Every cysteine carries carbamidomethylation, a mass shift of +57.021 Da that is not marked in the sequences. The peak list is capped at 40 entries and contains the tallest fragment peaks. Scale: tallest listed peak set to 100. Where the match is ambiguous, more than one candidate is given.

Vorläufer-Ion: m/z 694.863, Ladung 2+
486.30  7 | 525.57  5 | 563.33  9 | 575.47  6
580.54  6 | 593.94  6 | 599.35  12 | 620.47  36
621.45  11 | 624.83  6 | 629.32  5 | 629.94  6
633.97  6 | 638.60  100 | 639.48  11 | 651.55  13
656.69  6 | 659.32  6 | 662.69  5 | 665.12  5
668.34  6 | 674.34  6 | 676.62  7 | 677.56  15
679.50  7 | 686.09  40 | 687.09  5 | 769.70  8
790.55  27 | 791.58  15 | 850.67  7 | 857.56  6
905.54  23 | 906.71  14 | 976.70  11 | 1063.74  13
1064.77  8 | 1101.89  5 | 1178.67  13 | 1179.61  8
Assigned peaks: 638.60 (y12++) | 686.09 (precursor-H2O++) | 620.47 (y5+) | 790.55 (y7+) | 905.54 (y8+) | 791.58 (y7+ 13C) | 906.71 (y8+ 13C) | 1063.74 (y10+) | 1178.67 (y11+) | 599.35 (b6+) | 621.45 (y5+ 13C) | 976.70 (y9+) | 563.33 (y4+) | 1179.61 (y11+ 13C) | 1064.77 (y10+ 13C)
Sequence: IPDSADGLGFQIR
Conf.: 0.99
Alternatives: none
Molecular formula: C61H97N17O20 | Intensity explained: 66% | Cleavages seen: 8 of 12 | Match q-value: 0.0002 | Species: Mus musculus

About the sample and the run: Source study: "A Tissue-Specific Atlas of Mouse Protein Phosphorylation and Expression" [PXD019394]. Sample origin: Mus musculus. Experimental condition: run type: fraction series; material: brain; extract: whole proteome, in-gel tryptic digest; fraction: 3. The digestion used trypsin. The spectra come from LTQ Orbitrap, and fragmentation was by CID. The fragment scans are low resolution (about ±0.5 m/z).